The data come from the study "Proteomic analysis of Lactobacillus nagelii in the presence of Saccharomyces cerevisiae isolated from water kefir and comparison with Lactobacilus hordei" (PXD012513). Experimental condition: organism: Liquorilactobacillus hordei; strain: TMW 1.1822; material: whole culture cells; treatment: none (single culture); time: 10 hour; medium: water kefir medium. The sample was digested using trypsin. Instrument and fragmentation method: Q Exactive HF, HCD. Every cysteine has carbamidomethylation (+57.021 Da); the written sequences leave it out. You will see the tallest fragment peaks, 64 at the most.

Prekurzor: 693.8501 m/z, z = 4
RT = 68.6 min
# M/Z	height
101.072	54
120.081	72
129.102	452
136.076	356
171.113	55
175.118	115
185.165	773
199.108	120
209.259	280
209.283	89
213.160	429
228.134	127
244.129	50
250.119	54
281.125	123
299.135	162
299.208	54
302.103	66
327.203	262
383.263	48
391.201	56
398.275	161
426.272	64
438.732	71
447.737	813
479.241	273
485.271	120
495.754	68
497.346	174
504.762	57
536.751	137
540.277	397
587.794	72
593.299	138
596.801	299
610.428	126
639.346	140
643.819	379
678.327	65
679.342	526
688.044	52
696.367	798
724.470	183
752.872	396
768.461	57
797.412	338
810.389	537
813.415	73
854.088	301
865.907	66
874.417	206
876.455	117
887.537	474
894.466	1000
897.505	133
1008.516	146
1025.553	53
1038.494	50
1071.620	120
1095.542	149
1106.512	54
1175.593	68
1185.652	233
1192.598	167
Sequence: VLADKGLAEQQDFATIDAAPEERER
Match confidence: 99%
Modified residues: none | Formula: C118H190N34O43 | Bond coverage: 13 of 24 | Protein: Elongation factor Tu (tuf, A0A3S6QPR2) | Order not fixed by the main ion series: V1-L2, A3-L7, A18-E24
Fragment matches: {"185.165": "a2", "810.389": "y14++", "679.342": "y12++", "213.160": "b2", "752.872": "y13++", "643.819": "y11++", "854.088": "y23+++", "479.241": "y8++", "874.417": "y15++", "593.299": "y10++", "536.751": "y9++", "897.505": "b9", "175.118": "y1", "120.081": "imm F", "865.907": "y15-NH3++", "768.461": "b8", "101.072": "imm Q", "1025.553": "b10", "1038.494": "y18++"}
Likely interfering peptide: VKAVVLNYPSNPTGVTYTR, charge 3, m/z 693.71; its peaks: b3 299.208, b4 398.275, b5 497.346, y4 540.277, b6 610.428, y5 639.346, y6 696.367, b7 724.470, y7 797.412, b8 887.537, y8 894.466, y9 1008.516, b10 1071.620, y10 1095.542, y11 1192.598